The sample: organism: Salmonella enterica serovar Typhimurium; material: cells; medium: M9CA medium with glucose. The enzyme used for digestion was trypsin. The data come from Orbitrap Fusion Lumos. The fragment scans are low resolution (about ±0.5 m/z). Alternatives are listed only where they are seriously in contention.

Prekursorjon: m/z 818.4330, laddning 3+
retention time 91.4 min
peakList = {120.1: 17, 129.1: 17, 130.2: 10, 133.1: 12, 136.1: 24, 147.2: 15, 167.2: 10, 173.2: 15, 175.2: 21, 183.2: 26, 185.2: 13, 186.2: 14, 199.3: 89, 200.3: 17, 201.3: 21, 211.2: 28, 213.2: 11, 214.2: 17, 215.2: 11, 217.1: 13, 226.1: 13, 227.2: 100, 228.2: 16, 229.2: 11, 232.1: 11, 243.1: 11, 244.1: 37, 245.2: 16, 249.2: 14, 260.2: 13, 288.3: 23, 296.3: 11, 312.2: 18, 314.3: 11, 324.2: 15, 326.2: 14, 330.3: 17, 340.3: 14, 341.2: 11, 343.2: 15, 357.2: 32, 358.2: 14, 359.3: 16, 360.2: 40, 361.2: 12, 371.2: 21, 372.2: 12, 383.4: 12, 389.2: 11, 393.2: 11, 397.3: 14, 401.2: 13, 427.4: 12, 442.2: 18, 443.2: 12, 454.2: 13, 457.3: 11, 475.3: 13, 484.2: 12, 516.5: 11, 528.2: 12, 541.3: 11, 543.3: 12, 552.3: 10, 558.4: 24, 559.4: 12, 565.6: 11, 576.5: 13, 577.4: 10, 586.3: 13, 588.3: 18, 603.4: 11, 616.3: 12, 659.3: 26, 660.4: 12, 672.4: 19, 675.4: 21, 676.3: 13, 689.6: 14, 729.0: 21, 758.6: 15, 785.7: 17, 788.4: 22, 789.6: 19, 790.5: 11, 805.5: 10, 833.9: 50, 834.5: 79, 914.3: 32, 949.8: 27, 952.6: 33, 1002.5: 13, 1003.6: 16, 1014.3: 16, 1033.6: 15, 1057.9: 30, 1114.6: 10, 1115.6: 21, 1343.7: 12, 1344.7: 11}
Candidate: LLLSEAC[Carbamidomethyl]PLILDYH[Carbamidomethyl]VALDNAR, probability 90%
Modifications: carbamidomethylation on C7 and carbamidomethylation on H14
Chemical formula: C109H177N29O33S
Calculated monoisotopic mass: 2452.2784 Da
Precursor mass error: -0.5 ppm
Intensity explained: 40%
Neutral mass: 2452.277 Da
Annotation:
* 227.2 = b2
* 199.3 = a2
* 833.9 = y14^2
* 360.2 = y3
* 952.6 = y8
* 914.3 = y15^2
* 1057.9 = y18^2
* 949.8 = y16^2
* 659.3 = y6
* 558.4 = y9^2
* 136.1 = Y immonium
* 1115.6 = y9
* 175.2 = y1
* 729.0 = y12^2
* 672.4 = y11^2
* 588.3 = y5
* 785.7 = y13^2
* 330.3 = y6^2
* 758.6 = y7
* 343.2 = y3-NH3
* 340.3 = b3
* 475.3 = y4
* 1343.7 = y11
* 361.2 = y3 13C
* 427.4 = b4
* 660.4 = y6 13C
* 1344.7 = y11 13C
* 457.3 = y4-H2O